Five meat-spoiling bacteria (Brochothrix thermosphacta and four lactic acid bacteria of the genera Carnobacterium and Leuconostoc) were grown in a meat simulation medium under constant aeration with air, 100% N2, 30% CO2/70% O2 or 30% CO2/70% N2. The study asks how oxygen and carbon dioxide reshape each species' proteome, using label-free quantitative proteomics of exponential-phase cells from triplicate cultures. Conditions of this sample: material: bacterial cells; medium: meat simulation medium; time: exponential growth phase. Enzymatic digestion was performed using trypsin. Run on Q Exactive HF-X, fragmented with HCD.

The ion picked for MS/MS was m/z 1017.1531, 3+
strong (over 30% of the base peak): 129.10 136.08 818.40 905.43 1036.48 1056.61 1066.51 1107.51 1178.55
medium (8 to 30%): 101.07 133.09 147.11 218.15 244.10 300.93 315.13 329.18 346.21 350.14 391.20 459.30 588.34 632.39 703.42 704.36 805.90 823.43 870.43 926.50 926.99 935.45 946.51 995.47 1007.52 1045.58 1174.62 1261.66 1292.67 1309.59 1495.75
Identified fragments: 101.07: Q immonium, 129.10: y1-H2O, 136.08: Y immonium, 147.11: y1, 218.15: y2, 244.10: int(DQ), 315.13: int(ADQ), 329.18: y3-NH3, 346.21: y3, 350.14: int(S[Formyl]YA), 459.30: y4, 588.34: y5, 818.40: y7, 905.43: y8, 1036.48: y9, 1107.51: y10, 1178.55: y11, 1309.59: y12
Top hit: KLNHIADQVES[Formyl]YADQMAAMSDDELQAK [0.30]